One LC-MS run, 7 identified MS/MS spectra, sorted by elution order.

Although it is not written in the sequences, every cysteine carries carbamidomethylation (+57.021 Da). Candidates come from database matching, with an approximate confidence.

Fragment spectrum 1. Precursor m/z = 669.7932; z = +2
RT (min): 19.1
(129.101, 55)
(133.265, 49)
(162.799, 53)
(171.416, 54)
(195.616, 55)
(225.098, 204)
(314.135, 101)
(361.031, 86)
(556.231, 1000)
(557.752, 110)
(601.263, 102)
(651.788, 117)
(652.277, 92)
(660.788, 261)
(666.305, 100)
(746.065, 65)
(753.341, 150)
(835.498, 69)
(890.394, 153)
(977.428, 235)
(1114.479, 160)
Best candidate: HSHSHSGSSSGGSK (0.90)
Annotation:
(129.101, 55) <y1-H2O>
(133.265, 49) <n/a>
(162.799, 53) <n/a>
(171.416, 54) <n/a>
(195.616, 55) <n/a>
(225.098, 204) <b2>
(314.135, 101) <n/a>
(361.031, 86) <n/a>
(556.231, 1000) <n/a>
(557.752, 110) <y12++>
(601.263, 102) <y13++>
(651.788, 117) <n/a>
(652.277, 92) <n/a>
(660.788, 261) <p-H2O++>
(666.305, 100) <y8>
(746.065, 65) <n/a>
(753.341, 150) <y9>
(835.498, 69) <n/a>
(890.394, 153) <y10>
(977.428, 235) <y11>
(1114.479, 160) <y12>

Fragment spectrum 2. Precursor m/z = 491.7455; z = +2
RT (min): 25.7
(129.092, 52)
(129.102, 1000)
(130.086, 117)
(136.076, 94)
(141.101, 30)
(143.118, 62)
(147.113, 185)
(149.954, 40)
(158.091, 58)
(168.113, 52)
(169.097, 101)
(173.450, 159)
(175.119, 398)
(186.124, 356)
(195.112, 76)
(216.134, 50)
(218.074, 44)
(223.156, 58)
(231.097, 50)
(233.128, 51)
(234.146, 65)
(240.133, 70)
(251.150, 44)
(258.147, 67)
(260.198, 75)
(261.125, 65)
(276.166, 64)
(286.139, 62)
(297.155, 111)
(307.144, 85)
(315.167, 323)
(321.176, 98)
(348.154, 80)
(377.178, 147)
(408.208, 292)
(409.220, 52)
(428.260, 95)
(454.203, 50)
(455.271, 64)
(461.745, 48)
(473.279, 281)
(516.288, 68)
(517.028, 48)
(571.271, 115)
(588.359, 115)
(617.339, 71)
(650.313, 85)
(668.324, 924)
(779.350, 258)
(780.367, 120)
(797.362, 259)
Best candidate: GKEPYSSSK (0.99)
Annotation:
(129.092, 52) <n/a>
(129.102, 1000) <y1-H2O>
(130.086, 117) <y1-NH3>
(136.076, 94) <Y immonium>
(141.101, 30) <n/a>
(143.118, 62) <n/a>
(147.113, 185) <y1>
(149.954, 40) <n/a>
(158.091, 58) <n/a>
(168.113, 52) <b2-H2O>
(169.097, 101) <b2-NH3>
(173.450, 159) <n/a>
(175.119, 398) <n/a>
(186.124, 356) <b2>
(195.112, 76) <n/a>
(216.134, 50) <y2-H2O>
(218.074, 44) <n/a>
(223.156, 58) <n/a>
(231.097, 50) <n/a>
(233.128, 51) <int(PY-CO)>
(234.146, 65) <y2>
(240.133, 70) <int(KE-H2O)>
(251.150, 44) <n/a>
(258.147, 67) <int(KE)>
(260.198, 75) <n/a>
(261.125, 65) <int(PY)>
(276.166, 64) <n/a>
(286.139, 62) <y5++>
(297.155, 111) <b3-H2O>
(307.144, 85) <n/a>
(315.167, 323) <b3>
(321.176, 98) <y3>
(348.154, 80) <int(PYS)>
(377.178, 147) <n/a>
(408.208, 292) <y4>
(409.220, 52) <n/a>
(428.260, 95) <n/a>
(454.203, 50) <n/a>
(455.271, 64) <n/a>
(461.745, 48) <n/a>
(473.279, 281) <n/a>
(516.288, 68) <n/a>
(517.028, 48) <n/a>
(571.271, 115) <y5>
(588.359, 115) <n/a>
(617.339, 71) <n/a>
(650.313, 85) <y6-H2O>
(668.324, 924) <y6>
(779.350, 258) <y7-H2O>
(780.367, 120) <n/a>
(797.362, 259) <y7>

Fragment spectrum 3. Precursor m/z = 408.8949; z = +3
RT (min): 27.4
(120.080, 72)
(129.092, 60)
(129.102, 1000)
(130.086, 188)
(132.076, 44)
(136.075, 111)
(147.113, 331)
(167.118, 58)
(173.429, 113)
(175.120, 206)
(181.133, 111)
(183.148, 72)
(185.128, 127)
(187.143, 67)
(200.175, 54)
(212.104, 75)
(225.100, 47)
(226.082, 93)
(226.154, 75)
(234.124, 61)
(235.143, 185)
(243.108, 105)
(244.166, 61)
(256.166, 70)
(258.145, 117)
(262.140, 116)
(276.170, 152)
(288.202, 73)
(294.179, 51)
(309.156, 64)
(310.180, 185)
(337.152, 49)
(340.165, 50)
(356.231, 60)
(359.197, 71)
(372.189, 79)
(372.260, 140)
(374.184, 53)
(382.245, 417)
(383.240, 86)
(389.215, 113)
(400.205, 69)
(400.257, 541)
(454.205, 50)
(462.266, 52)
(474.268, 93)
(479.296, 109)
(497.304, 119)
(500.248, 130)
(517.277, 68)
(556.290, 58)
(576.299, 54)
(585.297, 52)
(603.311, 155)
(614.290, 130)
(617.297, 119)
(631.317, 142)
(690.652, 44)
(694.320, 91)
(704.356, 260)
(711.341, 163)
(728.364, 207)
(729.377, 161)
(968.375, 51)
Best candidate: KVATPPNQNQK (0.99)
Annotation:
(120.080, 72) <n/a>
(129.092, 60) <n/a>
(129.102, 1000) <y1-H2O>
(130.086, 188) <y1-NH3>
(132.076, 44) <n/a>
(136.075, 111) <n/a>
(147.113, 331) <y1>
(167.118, 58) <n/a>
(173.429, 113) <n/a>
(175.120, 206) <n/a>
(181.133, 111) <n/a>
(183.148, 72) <n/a>
(185.128, 127) <n/a>
(187.143, 67) <n/a>
(200.175, 54) <a2>
(212.104, 75) <n/a>
(225.100, 47) <n/a>
(226.082, 93) <n/a>
(226.154, 75) <n/a>
(234.124, 61) <n/a>
(235.143, 185) <n/a>
(243.108, 105) <n/a>
(244.166, 61) <n/a>
(256.166, 70) <n/a>
(258.145, 117) <y2-NH3>
(262.140, 116) <n/a>
(276.170, 152) <n/a>
(288.202, 73) <n/a>
(294.179, 51) <n/a>
(309.156, 64) <int(PPN)>
(310.180, 185) <n/a>
(337.152, 49) <n/a>
(340.165, 50) <int(PNQ)>
(356.231, 60) <n/a>
(359.197, 71) <n/a>
(372.189, 79) <y3-NH3>
(372.260, 140) <a4>
(374.184, 53) <n/a>
(382.245, 417) <b4-H2O>
(383.240, 86) <n/a>
(389.215, 113) <y3>
(400.205, 69) <n/a>
(400.257, 541) <b4>
(454.205, 50) <int(PNQN)>
(462.266, 52) <n/a>
(474.268, 93) <n/a>
(479.296, 109) <b5-H2O>
(497.304, 119) <b5>
(500.248, 130) <y4-NH3>
(517.277, 68) <y4>
(556.290, 58) <n/a>
(576.299, 54) <n/a>
(585.297, 52) <n/a>
(603.311, 155) <n/a>
(614.290, 130) <y5-NH3>
(617.297, 119) <n/a>
(631.317, 142) <y5>
(690.652, 44) <n/a>
(694.320, 91) <n/a>
(704.356, 260) <n/a>
(711.341, 163) <y6-NH3>
(728.364, 207) <y6>
(729.377, 161) <n/a>
(968.375, 51) <n/a>

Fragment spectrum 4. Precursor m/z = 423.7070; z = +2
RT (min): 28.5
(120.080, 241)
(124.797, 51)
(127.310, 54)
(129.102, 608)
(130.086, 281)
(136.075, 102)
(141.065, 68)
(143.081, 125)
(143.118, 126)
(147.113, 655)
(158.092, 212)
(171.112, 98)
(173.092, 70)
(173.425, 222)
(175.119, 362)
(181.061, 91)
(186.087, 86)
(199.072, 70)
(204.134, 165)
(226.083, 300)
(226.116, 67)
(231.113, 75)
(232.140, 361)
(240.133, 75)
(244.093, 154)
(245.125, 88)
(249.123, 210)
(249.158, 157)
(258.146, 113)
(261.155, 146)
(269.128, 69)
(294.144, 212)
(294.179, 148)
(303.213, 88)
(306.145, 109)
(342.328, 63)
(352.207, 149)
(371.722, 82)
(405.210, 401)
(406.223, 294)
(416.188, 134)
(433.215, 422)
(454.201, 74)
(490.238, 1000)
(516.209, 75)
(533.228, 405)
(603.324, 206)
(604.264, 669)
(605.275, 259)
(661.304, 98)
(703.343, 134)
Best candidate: ENLGGNSR (0.95)
Annotation:
(120.080, 241) <n/a>
(124.797, 51) <n/a>
(127.310, 54) <n/a>
(129.102, 608) <n/a>
(130.086, 281) <n/a>
(136.075, 102) <n/a>
(141.065, 68) <n/a>
(143.081, 125) <n/a>
(143.118, 126) <n/a>
(147.113, 655) <n/a>
(158.092, 212) <y1-NH3>
(171.112, 98) <n/a>
(173.092, 70) <n/a>
(173.425, 222) <n/a>
(175.119, 362) <y1>
(181.061, 91) <n/a>
(186.087, 86) <n/a>
(199.072, 70) <n/a>
(204.134, 165) <n/a>
(226.083, 300) <b2-H2O>
(226.116, 67) <n/a>
(231.113, 75) <n/a>
(232.140, 361) <n/a>
(240.133, 75) <n/a>
(244.093, 154) <b2>
(245.125, 88) <y2-NH3>
(249.123, 210) <n/a>
(249.158, 157) <n/a>
(258.146, 113) <n/a>
(261.155, 146) <n/a>
(269.128, 69) <n/a>
(294.144, 212) <n/a>
(294.179, 148) <n/a>
(303.213, 88) <n/a>
(306.145, 109) <n/a>
(342.328, 63) <n/a>
(352.207, 149) <n/a>
(371.722, 82) <n/a>
(405.210, 401) <n/a>
(406.223, 294) <n/a>
(416.188, 134) <y4-NH3>
(433.215, 422) <y4>
(454.201, 74) <n/a>
(490.238, 1000) <y5>
(516.209, 75) <n/a>
(533.228, 405) <n/a>
(603.324, 206) <y6>
(604.264, 669) <n/a>
(605.275, 259) <n/a>
(661.304, 98) <n/a>
(703.343, 134) <n/a>

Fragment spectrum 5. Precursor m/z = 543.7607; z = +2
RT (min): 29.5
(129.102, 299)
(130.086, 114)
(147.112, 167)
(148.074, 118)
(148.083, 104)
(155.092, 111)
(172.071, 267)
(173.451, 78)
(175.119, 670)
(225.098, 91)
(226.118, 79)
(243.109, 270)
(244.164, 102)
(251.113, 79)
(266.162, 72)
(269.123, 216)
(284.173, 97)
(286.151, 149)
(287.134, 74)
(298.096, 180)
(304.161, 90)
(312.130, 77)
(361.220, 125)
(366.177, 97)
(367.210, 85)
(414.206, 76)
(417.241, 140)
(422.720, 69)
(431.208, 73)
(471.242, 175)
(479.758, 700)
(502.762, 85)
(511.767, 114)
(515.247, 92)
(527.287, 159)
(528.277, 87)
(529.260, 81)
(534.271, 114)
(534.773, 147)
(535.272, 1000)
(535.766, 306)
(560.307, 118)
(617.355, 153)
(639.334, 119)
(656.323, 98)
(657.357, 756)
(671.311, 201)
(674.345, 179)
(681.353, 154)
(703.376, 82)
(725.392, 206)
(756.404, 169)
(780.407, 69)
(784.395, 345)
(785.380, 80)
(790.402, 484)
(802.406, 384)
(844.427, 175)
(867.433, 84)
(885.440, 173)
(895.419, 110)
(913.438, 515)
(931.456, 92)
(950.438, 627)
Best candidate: GNAYHLM[+15.9949]HK (0.90)
Annotation:
(129.102, 299) <y1-H2O>
(130.086, 114) <y1-NH3>
(147.112, 167) <y1>
(148.074, 118) <n/a>
(148.083, 104) <n/a>
(155.092, 111) <n/a>
(172.071, 267) <b2>
(173.451, 78) <n/a>
(175.119, 670) <n/a>
(225.098, 91) <b3-H2O>
(226.118, 79) <n/a>
(243.109, 270) <b3>
(244.164, 102) <n/a>
(251.113, 79) <n/a>
(266.162, 72) <y2-H2O>
(269.123, 216) <n/a>
(284.173, 97) <y2>
(286.151, 149) <n/a>
(287.134, 74) <n/a>
(298.096, 180) <n/a>
(304.161, 90) <n/a>
(312.130, 77) <n/a>
(361.220, 125) <n/a>
(366.177, 97) <n/a>
(367.210, 85) <y3-CH4SO>
(414.206, 76) <n/a>
(417.241, 140) <n/a>
(422.720, 69) <n/a>
(431.208, 73) <y3>
(471.242, 175) <n/a>
(479.758, 700) <n/a>
(502.762, 85) <n/a>
(511.767, 114) <p-CH4SO++>
(515.247, 92) <y8++>
(527.287, 159) <n/a>
(528.277, 87) <n/a>
(529.260, 81) <n/a>
(534.271, 114) <n/a>
(534.773, 147) <n/a>
(535.272, 1000) <n/a>
(535.766, 306) <n/a>
(560.307, 118) <n/a>
(617.355, 153) <y5-CH4SO>
(639.334, 119) <n/a>
(656.323, 98) <b6>
(657.357, 756) <n/a>
(671.311, 201) <n/a>
(674.345, 179) <n/a>
(681.353, 154) <y5>
(703.376, 82) <n/a>
(725.392, 206) <n/a>
(756.404, 169) <n/a>
(780.407, 69) <n/a>
(784.395, 345) <n/a>
(785.380, 80) <n/a>
(790.402, 484) <n/a>
(802.406, 384) <n/a>
(844.427, 175) <y6>
(867.433, 84) <n/a>
(885.440, 173) <n/a>
(895.419, 110) <n/a>
(913.438, 515) <n/a>
(931.456, 92) <n/a>
(950.438, 627) <n/a>
Likely co-fragmented peptide: ERQEQLER [z=2] - y1 175.119, b2 286.151, y2 304.161, b5 671.311, y5 674.345, b6 784.395, y6 802.406, b7 913.438

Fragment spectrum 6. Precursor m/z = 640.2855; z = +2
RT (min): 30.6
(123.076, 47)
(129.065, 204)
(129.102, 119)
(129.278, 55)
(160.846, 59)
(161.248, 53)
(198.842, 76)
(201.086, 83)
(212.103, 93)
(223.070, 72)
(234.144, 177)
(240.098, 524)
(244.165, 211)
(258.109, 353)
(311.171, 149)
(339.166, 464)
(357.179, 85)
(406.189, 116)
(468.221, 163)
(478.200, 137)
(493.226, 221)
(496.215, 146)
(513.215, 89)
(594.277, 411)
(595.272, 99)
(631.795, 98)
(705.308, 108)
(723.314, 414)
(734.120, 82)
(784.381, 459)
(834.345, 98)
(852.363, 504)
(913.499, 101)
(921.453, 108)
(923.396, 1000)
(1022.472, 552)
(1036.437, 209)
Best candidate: EQVAEETSGDSK (0.99)
Annotation:
(123.076, 47) <n/a>
(129.065, 204) <n/a>
(129.102, 119) <y1-H2O>
(129.278, 55) <n/a>
(160.846, 59) <n/a>
(161.248, 53) <n/a>
(198.842, 76) <n/a>
(201.086, 83) <int(AE)>
(212.103, 93) <n/a>
(223.070, 72) <n/a>
(234.144, 177) <y2>
(240.098, 524) <b2-H2O>
(244.165, 211) <n/a>
(258.109, 353) <b2>
(311.171, 149) <n/a>
(339.166, 464) <b3-H2O>
(357.179, 85) <b3>
(406.189, 116) <y4>
(468.221, 163) <n/a>
(478.200, 137) <n/a>
(493.226, 221) <y5>
(496.215, 146) <n/a>
(513.215, 89) <n/a>
(594.277, 411) <y6>
(595.272, 99) <n/a>
(631.795, 98) <n/a>
(705.308, 108) <y7-H2O>
(723.314, 414) <y7>
(734.120, 82) <n/a>
(784.381, 459) <n/a>
(834.345, 98) <y8-H2O>
(852.363, 504) <y8>
(913.499, 101) <n/a>
(921.453, 108) <n/a>
(923.396, 1000) <y9>
(1022.472, 552) <y10>
(1036.437, 209) <n/a>

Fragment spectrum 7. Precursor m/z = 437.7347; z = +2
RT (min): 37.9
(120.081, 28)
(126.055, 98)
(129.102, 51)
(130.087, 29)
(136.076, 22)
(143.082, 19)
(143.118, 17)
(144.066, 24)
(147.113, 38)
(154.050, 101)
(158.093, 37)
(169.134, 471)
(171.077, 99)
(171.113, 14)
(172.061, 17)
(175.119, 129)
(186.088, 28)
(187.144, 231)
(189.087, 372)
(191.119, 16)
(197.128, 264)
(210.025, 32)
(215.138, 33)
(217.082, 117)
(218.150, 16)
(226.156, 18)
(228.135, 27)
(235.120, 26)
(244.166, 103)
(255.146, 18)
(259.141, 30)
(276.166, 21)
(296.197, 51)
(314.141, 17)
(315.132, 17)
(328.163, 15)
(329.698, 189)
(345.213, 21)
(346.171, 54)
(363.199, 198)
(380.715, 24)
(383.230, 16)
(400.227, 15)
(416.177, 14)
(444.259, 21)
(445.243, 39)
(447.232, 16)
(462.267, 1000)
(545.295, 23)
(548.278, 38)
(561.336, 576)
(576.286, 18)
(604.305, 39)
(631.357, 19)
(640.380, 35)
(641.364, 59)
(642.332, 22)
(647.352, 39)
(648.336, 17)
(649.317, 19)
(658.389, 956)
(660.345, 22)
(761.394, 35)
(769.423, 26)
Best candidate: SEPVVSTR (0.99)
Annotation:
(120.081, 28) <n/a>
(126.055, 98) <n/a>
(129.102, 51) <n/a>
(130.087, 29) <n/a>
(136.076, 22) <n/a>
(143.082, 19) <n/a>
(143.118, 17) <n/a>
(144.066, 24) <n/a>
(147.113, 38) <n/a>
(154.050, 101) <n/a>
(158.093, 37) <y1-NH3>
(169.134, 471) <int(PV-CO)>
(171.077, 99) <n/a>
(171.113, 14) <n/a>
(172.061, 17) <n/a>
(175.119, 129) <y1>
(186.088, 28) <n/a>
(187.144, 231) <n/a>
(189.087, 372) <a2>
(191.119, 16) <n/a>
(197.128, 264) <int(PV)>
(210.025, 32) <n/a>
(215.138, 33) <n/a>
(217.082, 117) <b2>
(218.150, 16) <n/a>
(226.156, 18) <n/a>
(228.135, 27) <n/a>
(235.120, 26) <n/a>
(244.166, 103) <n/a>
(255.146, 18) <n/a>
(259.141, 30) <y2-NH3>
(276.166, 21) <y2>
(296.197, 51) <int(PVV)>
(314.141, 17) <n/a>
(315.132, 17) <n/a>
(328.163, 15) <n/a>
(329.698, 189) <y6++>
(345.213, 21) <n/a>
(346.171, 54) <y3-NH3>
(363.199, 198) <y3>
(380.715, 24) <n/a>
(383.230, 16) <int(PVVS)>
(400.227, 15) <n/a>
(416.177, 14) <n/a>
(444.259, 21) <y4-H2O>
(445.243, 39) <y4-NH3>
(447.232, 16) <n/a>
(462.267, 1000) <y4>
(545.295, 23) <n/a>
(548.278, 38) <n/a>
(561.336, 576) <y5>
(576.286, 18) <n/a>
(604.305, 39) <n/a>
(631.357, 19) <n/a>
(640.380, 35) <y6-H2O>
(641.364, 59) <y6-NH3>
(642.332, 22) <n/a>
(647.352, 39) <n/a>
(648.336, 17) <n/a>
(649.317, 19) <n/a>
(658.389, 956) <y6>
(660.345, 22) <n/a>
(761.394, 35) <n/a>
(769.423, 26) <y7-H2O>

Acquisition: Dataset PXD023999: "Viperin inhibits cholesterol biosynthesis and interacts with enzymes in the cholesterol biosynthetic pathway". The biological material was derived from Homo sapiens. Digest: trypsin. Mass spectrometer: Orbitrap Fusion. Fragmentation method: HCD.